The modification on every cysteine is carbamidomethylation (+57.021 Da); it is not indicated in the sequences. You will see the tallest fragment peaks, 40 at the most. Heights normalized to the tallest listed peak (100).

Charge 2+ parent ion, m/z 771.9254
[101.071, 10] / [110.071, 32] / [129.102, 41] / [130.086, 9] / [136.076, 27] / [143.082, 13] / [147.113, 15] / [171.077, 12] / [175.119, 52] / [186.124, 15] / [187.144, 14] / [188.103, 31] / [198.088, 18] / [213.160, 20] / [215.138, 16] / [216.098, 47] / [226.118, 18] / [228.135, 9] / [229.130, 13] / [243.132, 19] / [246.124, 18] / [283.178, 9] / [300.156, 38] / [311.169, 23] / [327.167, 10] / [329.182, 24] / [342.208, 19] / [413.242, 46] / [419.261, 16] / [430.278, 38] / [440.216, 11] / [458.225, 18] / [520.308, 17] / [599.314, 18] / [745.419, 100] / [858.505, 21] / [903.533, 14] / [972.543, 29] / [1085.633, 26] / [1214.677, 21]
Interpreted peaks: 147.113: y1 +K, 419.261: y4 +SGK, 520.308: y5 +T, 745.419: y7 +PQ, 858.505: y8 +L, 972.543: y9 +N, 1085.633: y10 +L, 1214.677: y11 +E, 216.098: b2 +NT, 329.182: b3 +L, 458.225: b4 +E, 129.102: y1-18, 130.086: y1-17, 198.088: b2-18, 311.169: b3-18, 440.216: b4-18, 188.103: a2, 186.124: int(GK), 187.144: int(TL-28), 215.138: int(TL), 226.118: int(PQ), 228.135: int(LN), 243.132: int(LE), 327.167: int(PQT), 599.314: int(PQTSGK), 101.071: imm Q
Candidate: NTLELNLPQTSGKK
Confidence in the match: 99%
Next best: n/a
PTMs: none; Chemical formula: C66H115N19O23; Calculated mass: 1541.8413 Da; Intensity explained: 63%; Bonds covered: 9 of 13; Protein's organism: Neurospora crassa; Neutral mass: 1541.836 Da; Order not fixed by the main ion series: N1-T2, P8-Q9, S11-K13

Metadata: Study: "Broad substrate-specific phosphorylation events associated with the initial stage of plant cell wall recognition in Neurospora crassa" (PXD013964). Organism(s): Neurospora crassa. Sample details: strain: FGSC 2489; genotype: wild type; medium: Vogel's salts, pre-grown on 2% sucrose; treatment: glucomannodextrins; dose: 2 mM; time: 2 minute. enzyme=trypsin. Recorded on Q Exactive.